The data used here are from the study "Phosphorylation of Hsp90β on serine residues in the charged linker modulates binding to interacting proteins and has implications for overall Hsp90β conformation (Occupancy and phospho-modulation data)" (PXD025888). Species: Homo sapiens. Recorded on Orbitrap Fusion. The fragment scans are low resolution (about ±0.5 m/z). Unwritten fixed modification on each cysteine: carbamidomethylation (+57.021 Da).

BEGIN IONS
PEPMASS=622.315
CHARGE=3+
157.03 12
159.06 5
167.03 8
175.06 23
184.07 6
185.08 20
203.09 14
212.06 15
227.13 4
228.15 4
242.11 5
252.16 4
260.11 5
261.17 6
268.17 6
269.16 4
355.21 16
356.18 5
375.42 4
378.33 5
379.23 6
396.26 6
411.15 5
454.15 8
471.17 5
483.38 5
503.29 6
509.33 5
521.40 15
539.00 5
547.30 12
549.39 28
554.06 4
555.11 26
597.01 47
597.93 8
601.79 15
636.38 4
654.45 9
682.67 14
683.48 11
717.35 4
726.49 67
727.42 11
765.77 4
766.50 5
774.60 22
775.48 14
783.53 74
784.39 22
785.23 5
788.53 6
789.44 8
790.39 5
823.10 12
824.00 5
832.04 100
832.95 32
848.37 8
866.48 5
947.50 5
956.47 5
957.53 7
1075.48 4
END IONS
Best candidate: TTPNSGDVQVTEDAVR(+10)R(+10)
ID confidence: very strong
Modified residues: a heavy SILAC label on R16 and a heavy SILAC label on R17
Formula: C62[13C]12H125N17[15N]8O30
Share of listed intensity explained: 58%
Bond coverage: 11 of 16
Protein: General transcription factor IIF subunit 1 (GTF2F1, P35269)
Position in protein: 445-461
Measured neutral mass: 1863.923 Da
Order not fixed by the main ion series: Q9-V10, T11-E12, A14-R16
Fragment annotation:
y1	185.08
y4	521.40
y4(2+)	261.17
y5	636.38
y7	866.48
y9(2+)	547.30
y10(2+)	597.01
y11(2+)	654.45
y12(2+)	682.67
y13(2+)	726.49
y14(2+)	783.53
y15(2+)	832.04
y15(3+)	555.11
b2	203.09
y4-18	503.29
y7-18	848.37
y14-18(2+)	774.60
y15-18(2+)	823.10
b4-18	396.26
a2	175.06